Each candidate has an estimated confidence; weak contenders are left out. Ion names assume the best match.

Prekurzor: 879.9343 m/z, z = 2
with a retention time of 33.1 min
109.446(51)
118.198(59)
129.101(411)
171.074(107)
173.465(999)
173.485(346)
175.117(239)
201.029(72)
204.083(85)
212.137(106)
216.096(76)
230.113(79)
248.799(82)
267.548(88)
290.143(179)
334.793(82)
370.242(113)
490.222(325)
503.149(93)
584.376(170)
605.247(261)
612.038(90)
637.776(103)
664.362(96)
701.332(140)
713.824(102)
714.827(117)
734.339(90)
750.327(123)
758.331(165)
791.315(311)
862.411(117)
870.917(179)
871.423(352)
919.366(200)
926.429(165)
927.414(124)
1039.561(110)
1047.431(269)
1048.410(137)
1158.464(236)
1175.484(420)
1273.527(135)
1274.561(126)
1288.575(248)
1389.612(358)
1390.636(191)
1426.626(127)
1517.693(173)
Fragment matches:
mz,ion
175.117,y1 +R
290.143,y2 +D
490.222,y4 +AE
605.247,y5 +D
791.315,y7 +AD
919.366,y8 +Q
1047.431,y9 +Q
1175.484,y10 +Q
1288.575,y11 +L
1389.612,y12 +T
1517.693,y13 +Q
370.242,b3 +KIQ
584.376,b5 +TL
1158.464,y10-NH3
750.327,y13-H2O^2
870.917,prec-H2O^2
871.423,prec-NH3^2
230.113,QT internal
Candidate peptides:
- KIQTLQQQADDAEDR [99%]
Mods: none
Elemental formula: C71H119N23O29
Mass error: -0.2 ppm
Matched intensity: 47%
Bond coverage: 11 of 14
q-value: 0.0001

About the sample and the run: The material is from Labeo rohita. Conditions of this sample: material: intestine tissue; treatment: vehicle (PBS injection); time: 48 hours post infection. Enzyme used for proteolysis: trypsin. MS2 spectra: HCD, acquired on Orbitrap Fusion.